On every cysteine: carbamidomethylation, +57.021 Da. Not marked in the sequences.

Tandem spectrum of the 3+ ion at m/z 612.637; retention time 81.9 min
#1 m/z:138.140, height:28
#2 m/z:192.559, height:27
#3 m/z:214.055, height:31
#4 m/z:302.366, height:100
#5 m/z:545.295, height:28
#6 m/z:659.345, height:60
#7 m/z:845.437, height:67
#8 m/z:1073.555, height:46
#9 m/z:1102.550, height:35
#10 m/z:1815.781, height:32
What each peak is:
| m/z | ion |
|---|---|
| 545.30 | y4 |
| 659.35 | y5 |
| 845.44 | y6 |
| 1073.56 | y8 |
Best match: TM(+15.99)GESIKDIWNEQIR (probable, 90%)
Modifications: oxidation on M2
Formula: C78H126N22O27S
Matched intensity: 44%
Bonds covered: 4 of 14
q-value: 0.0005
Protein's organism: Saccharomyces cerevisiae
Neutral mass: 1834.889 Da

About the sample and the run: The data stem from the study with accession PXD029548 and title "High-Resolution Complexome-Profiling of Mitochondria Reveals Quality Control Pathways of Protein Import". The sample was sourced from Saccharomyces cerevisiae. Sample details: material: isolated mitochondria; extract: digitonin-solubilised protein complexes, blue native gel slice; fraction: gel slice 113. Enzymatic digestion was performed using trypsin. What were the spectra measured on? Orbitrap Exploris 480.